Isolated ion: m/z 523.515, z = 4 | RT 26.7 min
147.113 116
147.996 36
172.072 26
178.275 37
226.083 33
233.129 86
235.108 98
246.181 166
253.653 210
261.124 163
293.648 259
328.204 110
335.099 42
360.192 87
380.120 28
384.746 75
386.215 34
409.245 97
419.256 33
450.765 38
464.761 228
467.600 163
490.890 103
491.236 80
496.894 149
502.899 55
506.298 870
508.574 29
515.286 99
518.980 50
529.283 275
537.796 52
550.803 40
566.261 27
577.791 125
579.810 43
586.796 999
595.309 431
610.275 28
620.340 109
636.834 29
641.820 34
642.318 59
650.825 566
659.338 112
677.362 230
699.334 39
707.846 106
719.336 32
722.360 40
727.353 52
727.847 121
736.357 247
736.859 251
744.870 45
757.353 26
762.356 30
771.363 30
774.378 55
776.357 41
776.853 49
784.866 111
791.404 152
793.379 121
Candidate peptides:
1. RQTLRLC[+57.0215]EDQNGNPYVK	very strong
Calculated mass: 2090.0327 Da; Observed mass: 2090.031 Da; Residues the ladder does not order: R1-T3, L4-R5
What each peak is:
147.113 y(1)
172.072 internal-NG
233.129 internal-PY-CO
246.181 y(2)
253.653 y(4) 2+
261.124 internal-PY
328.204 b(5) 2+
360.192 internal-PYV
384.746 b(6) 2+
386.215 b(3)
409.245 y(3)
464.761 b(7) 2+
491.236 b(12) 3+
506.298 y(4)
529.283 b(8) 2+
577.791 b(9)-H2O 2+
586.796 b(9) 2+
620.340 y(5)
641.820 b(10)-H2O 2+
642.318 b(10)-NH3 2+
650.825 b(10) 2+
677.362 y(6)
699.334 b(11)-NH3 2+
707.846 b(11) 2+
727.353 b(12)-H2O 2+
727.847 b(12)-NH3 2+
736.357 b(12) 2+
736.859 b(12) 2+ iso1
774.378 y(7)-NH3
784.866 b(13)-NH3 2+
791.404 y(7)
793.379 b(13) 2+

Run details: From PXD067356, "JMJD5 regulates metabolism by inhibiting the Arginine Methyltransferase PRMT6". Species in the dataset: Homo sapiens and Mus musculus. Conditions of this sample: genotype: JMJD5 catalytically dead mutant. Proteins were digested with trypsin. Fragmentation was carried out by HCD, with Orbitrap Fusion Lumos as the instrument.